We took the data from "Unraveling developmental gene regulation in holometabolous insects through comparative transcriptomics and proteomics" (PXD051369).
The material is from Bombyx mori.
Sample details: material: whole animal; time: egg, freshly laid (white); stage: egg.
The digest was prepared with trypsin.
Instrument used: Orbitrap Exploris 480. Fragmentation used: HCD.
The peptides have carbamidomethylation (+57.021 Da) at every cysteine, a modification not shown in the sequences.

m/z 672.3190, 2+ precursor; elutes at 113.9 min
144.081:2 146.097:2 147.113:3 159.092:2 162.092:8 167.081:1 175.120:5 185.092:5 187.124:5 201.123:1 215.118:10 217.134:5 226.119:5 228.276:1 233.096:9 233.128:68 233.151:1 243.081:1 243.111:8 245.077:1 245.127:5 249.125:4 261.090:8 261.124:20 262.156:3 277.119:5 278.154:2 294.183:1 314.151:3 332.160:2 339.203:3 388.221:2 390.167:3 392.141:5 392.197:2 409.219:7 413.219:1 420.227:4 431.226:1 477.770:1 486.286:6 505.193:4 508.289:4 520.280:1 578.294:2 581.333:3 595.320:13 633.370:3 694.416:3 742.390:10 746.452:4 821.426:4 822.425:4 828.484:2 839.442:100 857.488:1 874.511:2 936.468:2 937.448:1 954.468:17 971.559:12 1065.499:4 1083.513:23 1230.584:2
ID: (ac)-AFEDPFSVFSR, 85%
PTMs: acetylation on the N-terminus | Matched intensity: 71% | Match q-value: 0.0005 | Order not fixed by the main ion series: F9-S10
Peak assignments: 175.120 (y(1)); 409.219 (y(3)); 508.289 (y(4)); 595.320 (y(5)); 742.390 (y(6)); 839.442 (y(7)); 420.227 (y(7)^2); 954.468 (y(8)); 1083.513 (y(9)); 1230.584 (y(10)); 261.124 (b(2)); 390.167 (b(3)); 505.193 (b(4)); 245.127 (y(2)-17); 392.197 (y(3)-17); 578.294 (y(5)-17); 821.426 (y(7)-18); 936.468 (y(8)-18); 937.448 (y(8)-17); 1065.499 (y(9)-18); 243.111 (b(2)-18); 233.128 (a(2)); 245.077 (internal ED); 249.125 (internal FE-28); 277.119 (internal FE); 314.151 (internal PFS-18); 332.160 (internal PFS)